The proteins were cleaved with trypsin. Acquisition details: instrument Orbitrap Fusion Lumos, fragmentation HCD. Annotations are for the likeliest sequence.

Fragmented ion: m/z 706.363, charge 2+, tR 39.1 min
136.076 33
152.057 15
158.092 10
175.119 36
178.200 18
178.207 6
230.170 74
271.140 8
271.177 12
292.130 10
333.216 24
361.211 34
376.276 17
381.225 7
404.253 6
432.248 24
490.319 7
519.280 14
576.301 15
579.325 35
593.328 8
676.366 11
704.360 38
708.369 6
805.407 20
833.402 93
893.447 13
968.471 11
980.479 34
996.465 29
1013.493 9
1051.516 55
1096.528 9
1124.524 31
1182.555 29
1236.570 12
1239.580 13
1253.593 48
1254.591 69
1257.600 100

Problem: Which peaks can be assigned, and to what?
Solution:
y1 175.12
y4 579.33
y5 708.37
y7 893.45
y8 980.48
y9 1051.52
b1 361.21
b2 432.25
b3 519.28
b4 576.30
b5 704.36
b6 833.40
b7 996.47
b8 1124.52
y1-NH3 158.09
y2-NH3 271.18
a1 333.22
a2 404.25
a5 676.37
a6 805.41
a7 968.47
a8 1096.53
int YQ 292.13
imm(Y) 136.08
tag ion 230.17

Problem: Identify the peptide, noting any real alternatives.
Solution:
#1 [TMT6plex]-MASGQEYQIR, 99%

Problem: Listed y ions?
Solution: y1, y4, y5, y7, y8 and y9.

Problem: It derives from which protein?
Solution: 7-alpha-hydroxycholest-4-en-3-one 12-alpha-hydroxylase (Cyp8b1, O88962), residues 367 to 376.

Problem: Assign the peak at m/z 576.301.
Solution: The peak at m/z 576.301 comes from b4, that is, the first 4 residues (MASG), charge 1+.

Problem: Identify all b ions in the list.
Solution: b1, b2, b3, b4, b5, b6, b7 and b8.